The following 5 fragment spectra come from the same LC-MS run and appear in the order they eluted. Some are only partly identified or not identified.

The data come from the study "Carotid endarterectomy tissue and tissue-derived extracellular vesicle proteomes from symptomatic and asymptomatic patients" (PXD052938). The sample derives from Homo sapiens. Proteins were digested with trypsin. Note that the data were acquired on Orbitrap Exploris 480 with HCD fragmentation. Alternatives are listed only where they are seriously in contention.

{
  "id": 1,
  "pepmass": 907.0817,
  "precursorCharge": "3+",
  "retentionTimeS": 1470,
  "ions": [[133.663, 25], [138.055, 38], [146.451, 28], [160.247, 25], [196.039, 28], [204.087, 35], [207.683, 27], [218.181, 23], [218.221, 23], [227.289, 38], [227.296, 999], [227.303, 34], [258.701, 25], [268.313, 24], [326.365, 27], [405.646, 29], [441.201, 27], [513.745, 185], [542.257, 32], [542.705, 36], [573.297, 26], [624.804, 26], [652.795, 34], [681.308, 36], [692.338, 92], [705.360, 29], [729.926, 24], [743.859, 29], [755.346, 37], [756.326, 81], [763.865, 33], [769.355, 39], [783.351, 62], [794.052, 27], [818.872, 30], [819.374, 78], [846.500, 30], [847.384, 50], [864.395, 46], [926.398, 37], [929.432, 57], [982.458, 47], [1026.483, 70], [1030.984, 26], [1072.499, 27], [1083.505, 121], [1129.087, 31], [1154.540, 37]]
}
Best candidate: unidentified

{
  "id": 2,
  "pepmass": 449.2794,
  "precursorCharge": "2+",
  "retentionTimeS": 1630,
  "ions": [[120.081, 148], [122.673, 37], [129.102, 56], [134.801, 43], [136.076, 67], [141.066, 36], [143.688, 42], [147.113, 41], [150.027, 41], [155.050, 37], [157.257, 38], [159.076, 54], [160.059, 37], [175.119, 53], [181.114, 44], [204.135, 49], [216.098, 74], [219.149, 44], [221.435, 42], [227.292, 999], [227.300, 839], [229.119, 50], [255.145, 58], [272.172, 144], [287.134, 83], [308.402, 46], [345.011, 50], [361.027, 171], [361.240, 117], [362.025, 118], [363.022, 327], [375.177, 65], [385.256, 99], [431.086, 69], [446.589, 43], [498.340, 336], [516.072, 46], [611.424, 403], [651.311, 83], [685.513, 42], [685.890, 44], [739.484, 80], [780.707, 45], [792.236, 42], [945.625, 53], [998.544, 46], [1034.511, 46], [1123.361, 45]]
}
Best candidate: ASQIIIPR
Probability: 99%
Other contenders: none close
PTMs: none
Calculated mass: 896.5444 Da
Error: -0.1 ppm
Explained intensity: 24%
Bond coverage: 6 of 7
Stretches of unproven order: A1-S2
Peak annotations: b2-H2O at 141.066, b2 at 159.076, y1 at 175.119, y2-NH3 at 255.145, y2 at 272.172, b3 at 287.134, y3 at 385.256, y4 at 498.340, y5 at 611.424, y6 at 739.484

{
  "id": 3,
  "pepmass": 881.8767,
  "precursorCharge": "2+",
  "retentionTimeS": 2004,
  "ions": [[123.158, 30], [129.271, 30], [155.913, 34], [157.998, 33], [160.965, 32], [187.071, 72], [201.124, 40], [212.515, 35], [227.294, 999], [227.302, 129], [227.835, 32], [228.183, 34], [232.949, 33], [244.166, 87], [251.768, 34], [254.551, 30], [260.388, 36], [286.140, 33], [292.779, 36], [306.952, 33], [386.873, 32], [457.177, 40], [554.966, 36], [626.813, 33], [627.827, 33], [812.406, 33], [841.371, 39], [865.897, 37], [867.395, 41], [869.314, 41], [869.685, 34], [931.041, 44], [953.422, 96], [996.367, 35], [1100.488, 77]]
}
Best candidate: GEVTEM(ox)FSYEESNPK
Probability: 90%
Other contenders: none close
PTMs: oxidation on M6
Calculated mass: 1761.7403 Da
Error: -0.9 ppm
Explained intensity: 15%
Bond coverage: 5 of 14
Stretches of unproven order: G1-E2, T4-M6, S8-N13, P14-K15
Peak annotations: b2 at 187.071, y2 at 244.166, b3 at 286.140, y8 at 953.422, y9 at 1100.488

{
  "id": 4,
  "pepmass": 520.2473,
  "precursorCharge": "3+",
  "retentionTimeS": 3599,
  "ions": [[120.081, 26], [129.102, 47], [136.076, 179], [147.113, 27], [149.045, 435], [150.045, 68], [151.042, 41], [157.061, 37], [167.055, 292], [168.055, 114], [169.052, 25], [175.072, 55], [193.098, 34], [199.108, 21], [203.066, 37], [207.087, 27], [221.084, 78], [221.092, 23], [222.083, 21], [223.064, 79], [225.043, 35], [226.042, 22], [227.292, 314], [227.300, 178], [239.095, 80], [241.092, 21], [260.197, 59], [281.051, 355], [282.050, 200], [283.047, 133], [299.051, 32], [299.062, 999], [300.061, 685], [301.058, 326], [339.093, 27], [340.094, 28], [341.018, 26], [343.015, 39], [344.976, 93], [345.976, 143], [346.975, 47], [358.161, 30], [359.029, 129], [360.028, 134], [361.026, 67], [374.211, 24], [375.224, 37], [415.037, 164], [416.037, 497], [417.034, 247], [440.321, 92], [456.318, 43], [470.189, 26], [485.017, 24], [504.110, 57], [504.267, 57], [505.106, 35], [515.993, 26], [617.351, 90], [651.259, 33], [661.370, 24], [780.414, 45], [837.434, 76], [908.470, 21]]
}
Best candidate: SDPTSYAGYIEDLK
Probability: 90%
Other contenders: none close
PTMs: none
Calculated mass: 1557.7199 Da
Error: +0.1 ppm
Explained intensity: 11%
Bond coverage: 9 of 13
Stretches of unproven order: S1-D2, P3-Y6
Peak annotations: y1-H2O at 129.102, immonium Y at 136.076, y1 at 147.113, a2 at 175.072, b2 at 203.066, y2 at 260.197, y3 at 375.224, b5-H2O at 470.189, y4 at 504.267, y5 at 617.351, b6 at 651.259, y6 at 780.414, y7 at 837.434, y8 at 908.470

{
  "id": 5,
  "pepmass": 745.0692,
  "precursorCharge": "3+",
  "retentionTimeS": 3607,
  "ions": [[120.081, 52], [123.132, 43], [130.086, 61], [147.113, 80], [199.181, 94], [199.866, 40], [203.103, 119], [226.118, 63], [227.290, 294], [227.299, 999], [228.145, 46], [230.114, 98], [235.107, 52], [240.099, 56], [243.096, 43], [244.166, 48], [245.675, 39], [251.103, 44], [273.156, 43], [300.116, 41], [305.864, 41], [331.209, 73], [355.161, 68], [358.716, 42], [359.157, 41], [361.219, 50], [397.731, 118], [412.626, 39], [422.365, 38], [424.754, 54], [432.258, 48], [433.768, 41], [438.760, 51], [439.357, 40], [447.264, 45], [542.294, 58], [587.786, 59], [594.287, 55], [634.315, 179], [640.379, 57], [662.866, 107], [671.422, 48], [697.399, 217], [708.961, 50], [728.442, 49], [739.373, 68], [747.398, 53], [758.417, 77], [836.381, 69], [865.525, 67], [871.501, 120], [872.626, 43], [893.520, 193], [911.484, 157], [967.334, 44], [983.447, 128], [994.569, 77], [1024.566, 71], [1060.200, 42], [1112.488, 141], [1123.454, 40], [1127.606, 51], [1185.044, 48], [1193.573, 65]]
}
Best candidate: no confident match